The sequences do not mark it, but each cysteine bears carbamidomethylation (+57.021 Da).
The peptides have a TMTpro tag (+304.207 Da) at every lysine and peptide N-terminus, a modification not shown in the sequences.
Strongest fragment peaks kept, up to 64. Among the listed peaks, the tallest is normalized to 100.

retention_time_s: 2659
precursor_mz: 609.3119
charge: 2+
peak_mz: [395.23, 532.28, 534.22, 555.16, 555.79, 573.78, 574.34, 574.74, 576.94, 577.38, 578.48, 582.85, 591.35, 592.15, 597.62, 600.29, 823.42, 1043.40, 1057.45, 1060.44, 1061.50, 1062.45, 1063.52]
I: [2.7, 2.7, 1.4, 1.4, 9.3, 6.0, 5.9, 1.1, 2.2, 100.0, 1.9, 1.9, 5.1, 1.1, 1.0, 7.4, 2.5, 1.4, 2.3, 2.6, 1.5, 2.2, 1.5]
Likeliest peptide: ELM[Oxidation]EGYR
How sure: 0.90
Mods: oxidation on M3; Molecular formula: C46[13C]7H85N11[15N]2O17S; Theoretical neutral mass: 1216.6083 Da; Precursor error: +0.8 ppm; Explained intensity: 8%; Measured neutral mass: 1216.609 Da
Assignments: 395.23 (y3 +GYR), 823.42 (b4), 600.29 (p-H2O++)

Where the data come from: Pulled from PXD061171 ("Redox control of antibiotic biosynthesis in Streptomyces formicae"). The sample was taken from Streptomyces formicae. Experimental condition: material: whole-cell biomass; medium: SFM agar; time: 5 days growth. Digestion protease: trypsin. Which instrument and fragmentation? Orbitrap Eclipse and CID. The fragment scans are low resolution (about ±0.5 m/z).